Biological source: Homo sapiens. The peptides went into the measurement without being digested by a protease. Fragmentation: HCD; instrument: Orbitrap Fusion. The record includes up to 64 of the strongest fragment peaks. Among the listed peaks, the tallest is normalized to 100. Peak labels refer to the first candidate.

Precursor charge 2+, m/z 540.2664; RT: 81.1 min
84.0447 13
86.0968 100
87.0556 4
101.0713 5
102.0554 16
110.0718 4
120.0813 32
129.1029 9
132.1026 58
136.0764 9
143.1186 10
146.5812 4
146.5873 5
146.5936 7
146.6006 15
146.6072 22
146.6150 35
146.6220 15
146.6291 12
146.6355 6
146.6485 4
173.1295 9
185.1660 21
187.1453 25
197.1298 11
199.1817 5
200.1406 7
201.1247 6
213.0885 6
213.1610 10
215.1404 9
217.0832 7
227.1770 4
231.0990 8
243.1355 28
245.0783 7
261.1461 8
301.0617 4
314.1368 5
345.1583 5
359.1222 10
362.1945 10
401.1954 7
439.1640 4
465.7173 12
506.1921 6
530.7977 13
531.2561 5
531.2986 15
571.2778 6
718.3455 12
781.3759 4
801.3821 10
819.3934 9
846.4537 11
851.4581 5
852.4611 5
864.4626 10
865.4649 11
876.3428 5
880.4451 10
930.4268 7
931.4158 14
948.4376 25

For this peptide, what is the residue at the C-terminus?
Leucine or isoleucine [L/I].

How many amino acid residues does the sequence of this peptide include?
Its length is 9 residues.

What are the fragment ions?
  132.10 y1 +L
  261.15 y2 +E
  362.19 y3 +T
  213.16 b2 +LV
  571.28 b5 +DEN
  718.35 b6 +F
  819.39 b7 +T
  948.44 b8 +E
  243.14 y2-H2O
  801.38 b7-H2O
  930.43 b8-H2O
  931.42 b8-NH3
  185.17 a2
  213.09 internal TE-H2O
  217.08 internal DE-CO
  231.10 internal TE
  245.08 internal DE
  359.12 internal DEN
  506.19 internal DENF
  84.04 immonium E-H2O
  86.10 immonium L/I
  87.06 immonium N
  102.06 immonium E
  120.08 immonium F

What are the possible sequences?
LVDENFTEL (confidence 0.99)